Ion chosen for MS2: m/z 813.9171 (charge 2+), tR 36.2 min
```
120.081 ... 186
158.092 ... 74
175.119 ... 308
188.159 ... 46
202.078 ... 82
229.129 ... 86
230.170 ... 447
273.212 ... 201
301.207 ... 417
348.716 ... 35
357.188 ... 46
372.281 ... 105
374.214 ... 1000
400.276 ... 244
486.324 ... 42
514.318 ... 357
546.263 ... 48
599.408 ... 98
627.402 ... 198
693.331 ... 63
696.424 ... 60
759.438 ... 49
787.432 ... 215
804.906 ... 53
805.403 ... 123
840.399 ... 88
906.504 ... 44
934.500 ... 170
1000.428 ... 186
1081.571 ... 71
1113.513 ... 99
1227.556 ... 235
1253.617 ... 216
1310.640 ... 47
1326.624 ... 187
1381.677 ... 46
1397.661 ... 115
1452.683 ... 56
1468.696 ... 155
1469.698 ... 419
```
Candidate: [TMT6plex]-AVNIC[Carbamidomethyl]FFGDGAAR (prob. 99%)
Modifications: a TMT 6/10/11-plex tag on the N-terminus and carbamidomethylation on C5; Elemental formula: C69[13C]4H112N19[15N]O20S; Calculated mass: 1625.8187 Da; Precursor error: +0.6 ppm; Backbone bonds with an ion: 11 of 12; Neutral mass: 1625.820 Da
Assignments:
```
120.081 ... 186 (imm F)
158.092 ... 74 (y1-NH3)
175.119 ... 308 (y1)
188.159 ... 46 (n/a)
202.078 ... 82 (n/a)
229.129 ... 86 (y2-NH3)
230.170 ... 447 (cleaved tag)
273.212 ... 201 (a1)
301.207 ... 417 (b1)
348.716 ... 35 (n/a)
357.188 ... 46 (y4-NH3)
372.281 ... 105 (a2)
374.214 ... 1000 (y4)
400.276 ... 244 (b2)
486.324 ... 42 (a3)
514.318 ... 357 (b3)
546.263 ... 48 (y6)
599.408 ... 98 (a4)
627.402 ... 198 (b4)
693.331 ... 63 (y7)
696.424 ... 60 (n/a)
759.438 ... 49 (a5)
787.432 ... 215 (b5)
804.906 ... 53 (precursor-H2O++)
805.403 ... 123 (precursor-NH3++)
840.399 ... 88 (y8)
906.504 ... 44 (a6)
934.500 ... 170 (b6)
1000.428 ... 186 (y9)
1081.571 ... 71 (b7)
1113.513 ... 99 (y10)
1227.556 ... 235 (y11)
1253.617 ... 216 (b9)
1310.640 ... 47 (b10)
1326.624 ... 187 (y12)
1381.677 ... 46 (b11)
1397.661 ... 115 (n/a)
1452.683 ... 56 (n/a)
1468.696 ... 155 (n/a)
1469.698 ... 419 (n/a)
```

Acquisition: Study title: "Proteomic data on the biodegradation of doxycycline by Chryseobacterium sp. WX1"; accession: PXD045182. The sample was obtained from Chryseobacterium sp. P567. Conditions of this sample: strain: WX1; material: cells; time: 24 h; medium: doxycycline degradation medium. Digestion protease: trypsin. Spectra were recorded on Orbitrap Exploris 480 using HCD fragmentation.